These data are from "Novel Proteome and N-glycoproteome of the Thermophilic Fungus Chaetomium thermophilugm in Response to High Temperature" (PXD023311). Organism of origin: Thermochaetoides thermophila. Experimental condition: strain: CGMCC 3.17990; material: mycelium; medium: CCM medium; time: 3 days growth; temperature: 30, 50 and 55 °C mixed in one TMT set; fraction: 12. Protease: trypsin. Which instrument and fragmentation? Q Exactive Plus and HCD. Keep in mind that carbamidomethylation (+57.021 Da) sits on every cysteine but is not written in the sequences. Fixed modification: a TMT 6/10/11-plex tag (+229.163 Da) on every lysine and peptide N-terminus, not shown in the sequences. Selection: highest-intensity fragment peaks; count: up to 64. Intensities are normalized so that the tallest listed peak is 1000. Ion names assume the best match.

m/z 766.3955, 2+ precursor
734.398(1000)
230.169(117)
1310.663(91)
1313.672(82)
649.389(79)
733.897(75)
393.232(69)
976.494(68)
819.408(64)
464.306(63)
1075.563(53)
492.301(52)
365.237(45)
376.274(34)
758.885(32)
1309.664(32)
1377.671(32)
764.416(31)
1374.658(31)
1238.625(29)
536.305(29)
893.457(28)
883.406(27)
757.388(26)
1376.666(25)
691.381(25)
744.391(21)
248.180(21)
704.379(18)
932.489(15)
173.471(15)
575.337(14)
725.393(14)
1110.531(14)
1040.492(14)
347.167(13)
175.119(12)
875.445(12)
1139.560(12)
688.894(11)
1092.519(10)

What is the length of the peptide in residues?
8 residues long.

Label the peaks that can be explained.
734.398 precursor-CH4SO++, 230.169 tag ion, 649.389 y3, 393.232 b1, 976.494 y6-CH4SO, 819.408 b5-CH4SO, 464.306 a2, 1075.563 y7-CH4SO, 492.301 b2, 365.237 a1, 376.274 y1, 764.416 y4, 536.305 y2, 893.457 y5, 883.406 b5, 757.388 precursor-H2O++, 704.379 b4-CH4SO, 932.489 b6-CH4SO, 575.337 b3-CH4SO, 1040.492 y6, 875.445 y5-H2O, 1139.560 y7, 1092.519 b7-CH4SO

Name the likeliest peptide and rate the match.
#1 YVM(ox)EDLCK [secure]